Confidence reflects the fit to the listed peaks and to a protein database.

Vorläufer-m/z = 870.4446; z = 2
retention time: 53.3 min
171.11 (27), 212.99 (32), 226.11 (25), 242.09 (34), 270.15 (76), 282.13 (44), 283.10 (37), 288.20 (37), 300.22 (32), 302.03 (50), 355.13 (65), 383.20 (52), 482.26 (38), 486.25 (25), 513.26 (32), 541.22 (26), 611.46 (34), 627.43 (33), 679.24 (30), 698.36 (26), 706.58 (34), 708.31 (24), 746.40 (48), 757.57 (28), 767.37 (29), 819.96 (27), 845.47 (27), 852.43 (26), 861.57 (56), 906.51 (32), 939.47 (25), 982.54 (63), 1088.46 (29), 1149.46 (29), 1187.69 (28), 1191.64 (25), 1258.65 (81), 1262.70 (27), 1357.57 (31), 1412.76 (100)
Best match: TPALVFEHVNNTDFK(+8)
Reliability: confident
Other candidates: none found
Chemical formula: C73[13C]6H118N18[15N]2O24
Calculated mass: 1738.8770 Da
Precursor neutral mass: 1738.875 Da
Residues the ladder does not order: P2-A3, F6-E7, N10-D13, F14-K15
Fragment ions:
a2 171.11
a3 242.09
b3 270.15
y2 302.03
b4 383.20
b5 482.26
b6-H2O 611.46
y11^2 679.24
y6 746.40
y14^2 819.96
y7 845.47
p-H2O^2 861.57
y8 982.54
y10 1258.65
y11 1357.57

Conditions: The biological source of the sample is Homo sapiens. Sample conditions: strain: HEK293 Flp-In T-REx; material: whole cell lysate; medium: SILAC DMEM high glucose with 10% dialyzed FBS; time: 72 h after siRNA transfection; silac mix: TRABD siRNA versus non-targeting siRNA. The sample was digested using trypsin. Instrument used: Orbitrap Ascend. Fragmentation used: HCD. Fragment tolerance: 0.5 m/z.